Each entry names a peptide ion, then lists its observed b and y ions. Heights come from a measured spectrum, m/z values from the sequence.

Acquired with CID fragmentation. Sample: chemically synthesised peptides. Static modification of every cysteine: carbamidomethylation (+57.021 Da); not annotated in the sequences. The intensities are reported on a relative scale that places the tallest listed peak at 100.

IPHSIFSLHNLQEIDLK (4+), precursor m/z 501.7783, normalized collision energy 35
147.113; 1 (y1),
188.116; 1 (y3++),
211.144; 2 (b2),
218.121; 1 (b4++),
244.658; 6 (y4++),
260.197; 66 (y2),
274.663; 11 (b5++),
309.179; 1 (y5++),
348.197; 8 (b6++),
348.203; 8 (b3),
370.536; 1 (y9+++),
373.208; 10 (y6++),
375.224; 16 (y3),
382.873; 13 (b10+++),
408.231; 2 (y10+++),
420.568; 11 (b11+++),
435.235; 8 (b4),
437.242; 6 (y11+++),
448.255; 4 (b8++),
463.254; 46 (b12+++),
486.265; 27 (y12+++),
486.772; 27 (y8++),
488.308; 29 (y4),
506.268; 4 (b13+++),
516.785; 7 (b9++),
543.963; 5 (b14+++),
548.319; 9 (b5),
552.970; 3 (y14+++),
555.301; 7 (y9++),
573.806; 17 (b10++),
582.305; 37 (b15+++),
611.843; 11 (y10++),
617.350; 58 (y5),
631.007; 100 (y16+++),
655.359; 60 (y11++),
694.378; 57 (b12++),
695.388; 13 (b6),
728.893; 74 (y12++),
745.409; 9 (y6),
758.899; 82 (b13++),
782.420; 1 (b7),
785.435; 1 (y13++),
815.441; 2 (b14++),
828.951; 4 (y14++),
858.493; 2 (y7),
872.954; 2 (b15++),
895.504; 1 (b8),
897.481; 1 (y15++),
972.536; 1 (y8),
1032.562; 1 (b9),
1109.595; 1 (y9),
1146.605; 1 (b10)

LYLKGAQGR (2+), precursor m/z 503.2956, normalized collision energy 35
175.119; 4 (y1),
216.122; 1 (y4++),
232.140; 2 (y2),
277.155; 29 (b2),
288.181; 1 (b5++),
308.680; 8 (y6++),
323.700; 1 (b6++),
360.199; 3 (y3),
365.222; 33 (y7++),
390.239; 9 (b3),
416.240; 1 (b8++),
431.236; 11 (y4),
446.754; 18 (y8++),
488.258; 100 (y5),
518.334; 2 (b4),
575.355; 3 (b5),
616.353; 38 (y6),
646.392; 3 (b6),
729.437; 30 (y7),
774.451; 2 (b7),
831.472; 8 (b8),
892.500; 1 (y8)

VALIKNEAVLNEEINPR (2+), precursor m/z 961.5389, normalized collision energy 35
272.172; 4 (y2),
284.197; 7 (b3),
386.215; 18 (y3),
397.281; 9 (b4),
492.759; 1 (y8++),
499.299; 17 (y4),
525.376; 5 (b5),
526.329; 2 (b10++),
542.293; 9 (y9++),
577.812; 1 (y10++),
583.351; 1 (b11++),
628.341; 24 (y5),
639.419; 11 (b6),
642.333; 1 (y11++),
699.355; 1 (y12++),
712.393; 1 (b13++),
757.384; 21 (y6),
763.402; 23 (y13++),
768.461; 21 (b7),
819.944; 25 (y14++),
839.499; 17 (b8),
871.427; 59 (y7),
874.483; 1 (b16++),
876.486; 26 (y15++),
912.005; 9 (y16++),
938.567; 39 (b9),
984.511; 91 (y8),
1051.651; 26 (b10),
1083.579; 43 (y9),
1154.616; 56 (y10),
1165.694; 9 (b11),
1283.659; 36 (y11),
1294.737; 11 (b12),
1397.702; 100 (y12),
1423.779; 8 (b13),
1525.797; 27 (y13),
1536.863; 24 (b14),
1638.881; 3 (y14),
1650.906; 20 (b15),
1747.959; 1 (b16),
1751.965; 1 (y15)